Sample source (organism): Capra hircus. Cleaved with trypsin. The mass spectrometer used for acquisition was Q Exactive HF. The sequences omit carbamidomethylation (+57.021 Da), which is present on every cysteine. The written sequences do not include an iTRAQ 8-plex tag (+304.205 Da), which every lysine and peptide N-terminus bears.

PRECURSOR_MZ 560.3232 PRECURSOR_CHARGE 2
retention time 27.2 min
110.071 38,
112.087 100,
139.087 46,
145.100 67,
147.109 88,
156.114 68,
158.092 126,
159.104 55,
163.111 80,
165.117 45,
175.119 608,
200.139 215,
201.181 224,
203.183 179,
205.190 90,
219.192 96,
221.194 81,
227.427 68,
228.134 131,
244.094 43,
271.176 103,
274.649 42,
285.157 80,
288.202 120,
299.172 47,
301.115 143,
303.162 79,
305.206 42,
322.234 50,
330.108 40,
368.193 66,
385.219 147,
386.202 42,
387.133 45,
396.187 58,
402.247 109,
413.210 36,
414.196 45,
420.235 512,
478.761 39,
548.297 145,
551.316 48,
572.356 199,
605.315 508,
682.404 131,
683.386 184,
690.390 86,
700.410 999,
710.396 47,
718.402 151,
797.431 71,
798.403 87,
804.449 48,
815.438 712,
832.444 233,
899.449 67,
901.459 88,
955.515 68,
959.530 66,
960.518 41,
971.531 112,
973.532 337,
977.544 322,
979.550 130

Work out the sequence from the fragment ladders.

The neutral mass calculated from the precursor m/z 560.3232 and charge 2+ is 1118.632 Da.

For the y series, read from the C-terminus and start from water plus a proton (19.018):
y1 175.119: +156.101 = R
y2 288.202: +113.083 = L/I
y3 402.247: +114.045 = N
y5 572.356: +170.109 = a gap (could be A + V, or G + L/I, in either order)
y6 700.410: +128.054 = Q
The whole peptide (MH+) lies 419.23 above the last y ion, matching D with the terminal +304.21

With a proton (1.007) as the starting point, the b ladder from the N-terminus reads:
b1 420.235: +419.228 = D with the terminal +304.21
b2 548.297: +128.062 = Q
b3 605.315: +57.018 = G
b4 718.402: +113.087 = L/I
b5 832.444: +114.042 = N
Subtract the last b ion from the whole peptide (MH+, less water): 269.18 = a gap (could be L/I + R, in either order)

DQGINIR is the matched peptide, and its calculated mass is 1118.635 Da. The masses do not tell L from I, so that choice is not read from the ladders.

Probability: 99%
Ion assignments: y_1 175.12; y_2 288.20; y_3 402.25; y_5 572.36; y_6 700.41; b_1 420.24; b_2 548.30; b_3 605.32; b_4 718.40; b_5 832.44; y_1-NH3 158.09; y_2-NH3 271.18; y_3-NH3 385.22; y_6-NH3 683.39; a_5 804.45; precursor-H2O++ 551.32; int. IN-CO 200.14; int. IN 228.13; int. GIN 285.16; int. QGI 299.17; int. QGIN 413.21; Imm-R-NH3 112.09